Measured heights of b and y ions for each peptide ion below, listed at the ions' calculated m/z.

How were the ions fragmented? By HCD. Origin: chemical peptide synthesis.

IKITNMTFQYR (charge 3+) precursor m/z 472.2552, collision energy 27
175.119/6 y1
242.186/6 b2
285.684/1 b5²⁺
307.158/9 y4²⁺
338.182/17 y2
351.204/2 b6²⁺
355.270/3 b3
357.682/3 y5²⁺
401.728/3 b7²⁺
423.202/2 y6²⁺
456.318/2 b4
466.241/50 y3
570.361/11 b5
613.309/100 y4
651.337/7 y10²⁺
701.401/13 b6
714.357/45 y5
802.449/5 b7
845.397/4 y6
959.440/2 y7
1060.488/2 y8

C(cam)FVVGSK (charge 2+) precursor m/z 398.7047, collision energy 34
147.113/39 y1
234.145/35 y2
291.166/100 y3
308.106/33 b2
390.235/71 y4
407.175/14 b3
489.303/61 y5
636.372/21 y6